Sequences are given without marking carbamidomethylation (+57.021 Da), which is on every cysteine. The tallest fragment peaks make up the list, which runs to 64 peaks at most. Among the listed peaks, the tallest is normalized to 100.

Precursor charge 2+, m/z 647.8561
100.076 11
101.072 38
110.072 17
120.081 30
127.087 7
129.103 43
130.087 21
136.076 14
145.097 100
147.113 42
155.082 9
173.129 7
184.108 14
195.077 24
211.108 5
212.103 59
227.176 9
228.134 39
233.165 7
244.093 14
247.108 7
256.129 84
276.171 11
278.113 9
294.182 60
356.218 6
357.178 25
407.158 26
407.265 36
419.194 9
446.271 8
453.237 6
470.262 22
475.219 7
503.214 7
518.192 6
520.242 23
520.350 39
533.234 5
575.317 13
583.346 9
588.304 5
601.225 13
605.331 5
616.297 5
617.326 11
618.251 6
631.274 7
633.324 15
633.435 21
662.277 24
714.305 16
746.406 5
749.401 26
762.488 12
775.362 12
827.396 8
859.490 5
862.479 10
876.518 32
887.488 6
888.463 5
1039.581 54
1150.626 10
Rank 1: [Delta:H(2)C(2)]-TQYNEILLFK
Confidence: 0.90
Alternatives: none close
Modifications: an acetaldehyde adduct on the N-terminus
Theoretical neutral mass: 1293.6969 Da
Explained intensity: 63%
Cleavages seen: 8 of 9
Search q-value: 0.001
Protein match: Pentraxin family member (CRP, A0A452R8V7)
Protein positions: 75-84
Precursor neutral mass: 1293.698 Da
Stretches of unproven order: T1-Q2
Ion assignments:
- 256.13: b2+
- 294.18: y2+
- 1039.58: y8+
- 129.10: y1-H2O+
- 147.11: y1+
- 228.13: a2+
- 520.35: y4+
- 101.07: immonium Q
- 407.27: y3+
- 876.52: y7+
- 120.08: immonium F
- 407.16: YNE internal
- 357.18: NEI internal
- 662.28: b5+
- 520.24: YNEI internal
- 470.26: NEIL internal
- 130.09: y1-NH3+
- 633.44: y5+
- 244.09: NE internal
- 136.08: immonium Y
- 575.32: y9-H2O++
- 775.36: b6+
- 100.08: a1+
- 276.17: y2-H2O+
- 1150.63: y9-NH3+
- 227.18: IL internal
- 278.11: YN internal
- 419.19: b3+
- 356.22: EIL internal
- 859.49: y7-NH3+
- 533.23: b4+

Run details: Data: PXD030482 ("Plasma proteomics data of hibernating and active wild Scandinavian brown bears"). Taxonomy: Ursus arctos arctos. Conditions of this sample: material: blood plasma (EDTA); extract: 50K MWCO filter permeate. Digestion: trypsin. Acquired on Q Exactive HF with HCD.